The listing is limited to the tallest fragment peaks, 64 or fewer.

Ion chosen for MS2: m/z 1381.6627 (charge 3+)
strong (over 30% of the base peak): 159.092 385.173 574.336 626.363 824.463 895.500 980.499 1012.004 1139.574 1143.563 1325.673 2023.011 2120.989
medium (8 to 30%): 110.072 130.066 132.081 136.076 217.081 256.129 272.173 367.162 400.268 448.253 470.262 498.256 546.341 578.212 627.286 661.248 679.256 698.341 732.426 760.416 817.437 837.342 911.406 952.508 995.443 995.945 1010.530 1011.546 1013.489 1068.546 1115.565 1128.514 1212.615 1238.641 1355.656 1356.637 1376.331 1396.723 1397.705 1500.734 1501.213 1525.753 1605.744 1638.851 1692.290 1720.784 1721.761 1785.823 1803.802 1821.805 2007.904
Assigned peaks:
1143.56 → b(9)
1012.00 → y(19) 2+
895.50 → y(8)
2023.01 → y(19)
159.09 → Imm-W
824.46 → y(7)
574.34 → b(5)
626.36 → y(5)
2120.99 → b(17)
980.50 → b(8)
1139.57 → y(10)
1325.67 → y(12)
385.17 → internal PASE
1010.53 → y(9)
1396.72 → y(13)
760.42 → b(6)
400.27 → y(3)
1525.75 → y(14)
272.17 → y(2)
578.21 → internal PDSYD
1821.81 → b(15)
546.34 → a(5)
110.07 → Imm-H
995.95 → b(16)-NH3 2+
911.41 → b(15) 2+
498.26 → internal PASEI
817.44 → b(7)
448.25 → y(8) 2+
1238.64 → y(11)
1803.80 → b(15)-H2O
1068.55 → y(20) 2+
995.44 → b(16)-H2O 2+
1355.66 → b(11)
2007.90 → b(16)
1720.78 → b(14)
732.43 → a(6)
1638.85 → y(15)
679.26 → internal PDSYDT
1115.57 → a(9)
256.13 → internal PAS
1692.29 → y(30) 2+
136.08 → Imm-Y
217.08 → internal DT
1605.74 → b(13)
952.51 → a(8)
Top candidate: [-17.0265]-QVLLHWGYYPDSYDTWIPASEIEASVEDAPTPEKPR (99%)
Chemical formula: C191H272N44O60 | Bonds covered: 23 of 35 | From protein: SWI/SNF complex subunit SMARCC2 (SMARCC2, Q8TAQ2) | Taxon: Homo sapiens | Measured neutral mass: 4141.966 Da | Order not shown by the fragments: Q1-H5, P10-D11, S12-Y13, P18-E21, P30-T31, P32-E33, P35-R36

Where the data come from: The sample was obtained from Homo sapiens. Proteolytic enzyme: trypsin. Fragmentation method: HCD.